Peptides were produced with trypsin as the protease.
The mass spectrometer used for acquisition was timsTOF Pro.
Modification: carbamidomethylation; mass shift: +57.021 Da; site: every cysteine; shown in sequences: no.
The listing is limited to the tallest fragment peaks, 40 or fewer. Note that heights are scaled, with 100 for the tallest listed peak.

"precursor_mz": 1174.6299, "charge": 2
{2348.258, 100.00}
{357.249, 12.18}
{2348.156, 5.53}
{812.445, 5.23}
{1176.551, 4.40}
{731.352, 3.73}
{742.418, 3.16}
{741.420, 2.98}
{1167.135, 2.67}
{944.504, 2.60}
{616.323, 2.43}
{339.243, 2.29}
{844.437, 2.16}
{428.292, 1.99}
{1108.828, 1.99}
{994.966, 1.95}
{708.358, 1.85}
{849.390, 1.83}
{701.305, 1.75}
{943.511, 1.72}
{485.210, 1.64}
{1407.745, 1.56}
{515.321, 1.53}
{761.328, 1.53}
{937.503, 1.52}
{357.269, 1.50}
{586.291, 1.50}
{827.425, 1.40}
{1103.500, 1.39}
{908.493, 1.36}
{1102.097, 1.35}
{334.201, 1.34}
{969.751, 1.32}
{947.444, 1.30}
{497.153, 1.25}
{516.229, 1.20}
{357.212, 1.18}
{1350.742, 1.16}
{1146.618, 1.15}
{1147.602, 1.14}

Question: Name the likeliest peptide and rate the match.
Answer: ETKKEDLVFIFWAPESAPLK
Confidence in the match: confident

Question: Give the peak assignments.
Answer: prec = 2348.258, y3 = 357.249, y8 = 812.445, b6 = 731.352, y7 = 741.420, b5 = 616.323, b7 = 844.437, y4 = 428.292, b8 = 943.511, y5 = 515.321, b7-NH3 = 827.425, b11 = 1350.742

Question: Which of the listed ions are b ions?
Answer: b5, b6, b7, b8 and b11.